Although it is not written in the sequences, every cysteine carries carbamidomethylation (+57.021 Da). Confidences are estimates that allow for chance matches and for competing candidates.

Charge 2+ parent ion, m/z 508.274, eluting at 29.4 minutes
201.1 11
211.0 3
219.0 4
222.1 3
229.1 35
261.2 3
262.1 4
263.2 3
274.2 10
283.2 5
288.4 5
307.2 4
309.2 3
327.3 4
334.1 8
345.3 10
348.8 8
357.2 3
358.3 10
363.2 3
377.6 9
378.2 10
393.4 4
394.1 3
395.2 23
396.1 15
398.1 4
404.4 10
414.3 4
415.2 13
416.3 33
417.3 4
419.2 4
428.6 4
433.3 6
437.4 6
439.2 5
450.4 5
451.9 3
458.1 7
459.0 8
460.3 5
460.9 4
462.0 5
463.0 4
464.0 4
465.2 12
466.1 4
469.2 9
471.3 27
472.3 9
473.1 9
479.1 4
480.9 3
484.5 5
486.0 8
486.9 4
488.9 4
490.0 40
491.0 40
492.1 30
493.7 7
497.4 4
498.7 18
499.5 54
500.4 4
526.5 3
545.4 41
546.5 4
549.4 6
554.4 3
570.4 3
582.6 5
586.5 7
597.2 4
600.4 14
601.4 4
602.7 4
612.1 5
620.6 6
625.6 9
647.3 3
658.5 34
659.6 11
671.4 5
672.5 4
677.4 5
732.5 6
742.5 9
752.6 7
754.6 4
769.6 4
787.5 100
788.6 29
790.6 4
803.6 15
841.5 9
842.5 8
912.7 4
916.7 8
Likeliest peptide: VEELEAAVR
Match confidence: confident
Monoisotopic mass: 1014.5346 Da; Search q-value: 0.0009; Protein match: Peptidase family m1 domain containing protein (ACA1_217330, L8GQB4); Location: 811-819; Protein's organism: Acanthamoeba castellanii; Residues whose order the peaks leave open: none
Ion assignments: 201.1 [a2]; 229.1 [b2]; 274.2 [y2]; 327.3 [y3-H2O]; 345.3 [y3]; 358.3 [b3]; 416.3 [y4]; 417.3 [y4 M+1]; 459.0 [y8++]; 471.3 [b4]; 472.3 [b4 M+1]; 499.5 [parent-H2O++]; 545.4 [y5]; 546.5 [y5 M+1]; 600.4 [b5]; 601.4 [b5 M+1]; 658.5 [y6]; 659.6 [y6 M+1]; 671.4 [b6]; 742.5 [b7]; 787.5 [y7]; 788.6 [y7 M+1]; 841.5 [b8]

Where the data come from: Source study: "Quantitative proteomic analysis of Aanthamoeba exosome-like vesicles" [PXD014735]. The sample analysed here came from Acanthamoeba castellanii. The study characterises extracellular vesicles released by the free-living amoeba Acanthamoeba castellanii and tests their effects on host cells. Vesicles purified from culture supernatant were profiled by label-free LC-MS/MS proteomics in a single run. Protease used: trypsin. These are CID spectra acquired on LTQ Orbitrap. MS2 resolution: low (0.5 m/z tolerance).